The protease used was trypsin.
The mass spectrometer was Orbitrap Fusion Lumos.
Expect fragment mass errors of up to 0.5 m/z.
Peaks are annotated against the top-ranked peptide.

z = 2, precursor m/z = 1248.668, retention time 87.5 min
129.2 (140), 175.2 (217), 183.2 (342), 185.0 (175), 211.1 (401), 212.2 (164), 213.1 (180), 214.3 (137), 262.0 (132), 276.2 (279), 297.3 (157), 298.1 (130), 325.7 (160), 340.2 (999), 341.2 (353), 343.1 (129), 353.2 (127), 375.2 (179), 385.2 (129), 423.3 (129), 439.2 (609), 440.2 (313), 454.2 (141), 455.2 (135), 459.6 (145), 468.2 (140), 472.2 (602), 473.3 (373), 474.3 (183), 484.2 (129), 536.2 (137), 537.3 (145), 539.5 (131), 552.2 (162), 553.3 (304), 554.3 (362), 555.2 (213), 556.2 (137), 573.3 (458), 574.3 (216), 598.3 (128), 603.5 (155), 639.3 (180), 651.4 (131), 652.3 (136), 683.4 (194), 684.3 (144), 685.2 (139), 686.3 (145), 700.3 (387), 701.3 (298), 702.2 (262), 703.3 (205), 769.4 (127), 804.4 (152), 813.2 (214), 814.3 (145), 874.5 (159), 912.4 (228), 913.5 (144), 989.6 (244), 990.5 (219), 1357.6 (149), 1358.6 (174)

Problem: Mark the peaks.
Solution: y1-H2O 129.2 | a2 185.0 | b2 213.1 | y2 276.2 | y3 375.2 | b4 423.3 | y4-H2O 454.2 | y4 472.2 | b5 552.2 | y5 573.3 | y5 13C 574.3 | b6 651.4 | y8 874.5 | b8 912.4 | b8 13C 913.5 | y9 989.6 | y13 1357.6

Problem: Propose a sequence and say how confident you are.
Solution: VIPIEVNFINPTAVDATETPVEK - 99%

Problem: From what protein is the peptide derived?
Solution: Putative structural protein (SPN3US_0173, G5DER6), residues 29 to 51.

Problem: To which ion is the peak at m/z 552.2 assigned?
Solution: Identity of m/z 552.2: b5 - the first 5 residues (VIPIE), charge 1+.